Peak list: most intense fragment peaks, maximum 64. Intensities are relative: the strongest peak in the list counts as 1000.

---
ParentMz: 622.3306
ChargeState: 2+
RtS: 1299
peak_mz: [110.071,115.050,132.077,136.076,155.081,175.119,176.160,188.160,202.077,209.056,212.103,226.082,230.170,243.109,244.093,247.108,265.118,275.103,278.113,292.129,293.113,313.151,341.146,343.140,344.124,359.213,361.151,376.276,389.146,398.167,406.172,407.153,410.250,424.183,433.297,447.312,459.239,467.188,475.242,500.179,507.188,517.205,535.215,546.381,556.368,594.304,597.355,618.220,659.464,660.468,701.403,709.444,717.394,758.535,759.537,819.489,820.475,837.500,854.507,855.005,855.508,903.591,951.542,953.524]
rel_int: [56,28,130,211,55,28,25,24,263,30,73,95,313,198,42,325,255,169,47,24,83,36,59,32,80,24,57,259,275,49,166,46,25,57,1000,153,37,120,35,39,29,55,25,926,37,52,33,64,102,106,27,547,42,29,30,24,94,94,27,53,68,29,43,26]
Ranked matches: {"EYNQYLGK(+229.16)": "99%"}
Modified residues: a TMT 6/10/11-plex tag on K8; Molecular formula: C54[13C]4H87N12[15N]O17; Theoretical neutral mass: 1242.6447 Da; Error: +1.5 ppm; Share of listed intensity explained: 64%; Backbone bonds with an ion: 6 of 7; Source protein: Gliding motility lipoprotein GldJ (gldJ, A0AAD0YV76); Location: 281-288; Residues the ladder does not order: E1-Y2
Identified fragments: immonium Y 136.08; intact tag 230.17; internal-NQ 243.11; a2 265.12; b2-H2O 275.10; internal-YN 278.11; internal-QY 292.13; b2 293.11; y1 376.28; b3-H2O 389.15; internal-YNQ 406.17; b3 407.15; y2 433.30; b4-H2O 517.21; b4 535.22; y3 546.38; y4 709.44; y5-NH3 820.48; y5 837.50; y6 951.54

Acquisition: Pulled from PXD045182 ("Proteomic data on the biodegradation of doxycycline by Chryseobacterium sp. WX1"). The biological material was derived from Chryseobacterium sp. P567. The protein sample was treated with trypsin for digestion. Data were collected with HCD fragmentation on Orbitrap Exploris 480.